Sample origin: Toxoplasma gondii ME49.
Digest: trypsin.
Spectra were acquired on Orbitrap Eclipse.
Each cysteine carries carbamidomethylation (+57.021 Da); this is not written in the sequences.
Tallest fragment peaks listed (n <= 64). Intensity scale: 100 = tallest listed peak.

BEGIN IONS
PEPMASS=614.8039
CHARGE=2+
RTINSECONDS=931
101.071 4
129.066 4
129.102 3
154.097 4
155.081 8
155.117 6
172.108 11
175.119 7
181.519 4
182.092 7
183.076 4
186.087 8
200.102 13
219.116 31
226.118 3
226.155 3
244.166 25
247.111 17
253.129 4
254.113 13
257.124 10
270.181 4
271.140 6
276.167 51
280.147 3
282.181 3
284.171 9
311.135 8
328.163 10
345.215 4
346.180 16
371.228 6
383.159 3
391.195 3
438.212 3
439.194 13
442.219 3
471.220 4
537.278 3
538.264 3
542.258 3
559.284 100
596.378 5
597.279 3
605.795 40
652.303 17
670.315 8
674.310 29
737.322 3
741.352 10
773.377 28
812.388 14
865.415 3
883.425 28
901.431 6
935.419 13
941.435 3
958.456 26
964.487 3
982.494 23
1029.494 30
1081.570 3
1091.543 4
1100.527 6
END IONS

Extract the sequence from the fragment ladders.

Precursor m/z 614.8039, charge 2+, neutral mass 1227.593 Da.

y series from the C-terminal end, starting value H2O + H+ (19.018):
y1 175.119: +156.101 = R
y2 276.167: +101.048 = T
y3 391.195: +115.028 = D
y5 559.284: +168.089 = a gap that fits A + P (order open)
y6 674.310: +115.026 = D
y7 773.377: +99.067 = V
y8 901.431: +128.054 = Q
y9 958.456: +57.025 = G
y10 1029.494: +71.038 = A
y11 1100.527: +71.033 = A
From the last y ion up to MH+: 128.07 = Q

b-ion ladder, read starting at the N-terminus, from a single proton (1.007):
b2 200.102: +199.095 = a gap that fits A + Q (order open)
b3 271.140: +71.038 = A
b4 328.163: +57.023 = G
b 670.315: +342.152 = an open gap

Reading, N- to C-terminus: QAAGQVD[168.089]DTR (unresolved stretches are given as masses).

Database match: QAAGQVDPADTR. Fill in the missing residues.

PA accounts for the 168.089 gap (calc. 168.090).
Calculated mass 1227.584 Da; observed 1227.593 Da.

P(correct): 90%
Assigned peaks: 559.284 = y5, 276.167 = y2, 605.795 = parent-H2O++, 1029.494 = y10, 674.310 = y6, 883.425 = y8-H2O, 773.377 = y7, 958.456 = y9, 652.303 = b7-H2O, 439.194 = b5-NH3, 200.102 = b2, 935.419 = b10-H2O, 254.113 = b3-NH3, 172.108 = a2, 257.124 = int(AGQ), 328.163 = b4, 670.315 = b7, 311.135 = b4-NH3, 186.087 = int(GQ), 182.092 = b2-H2O, 175.119 = y1, 1100.527 = y11, 271.140 = b3, 901.431 = y8, 101.071 = a1, 471.220 = y9-NH3++, 183.076 = b2-NH3, 129.066 = int(AG), 253.129 = b3-H2O, 542.258 = y5-NH3, 538.264 = b6-NH3, 941.435 = y9-NH3, 438.212 = b5-H2O, 391.195 = y3, 537.278 = b6-H2O, 442.219 = y8-H2O++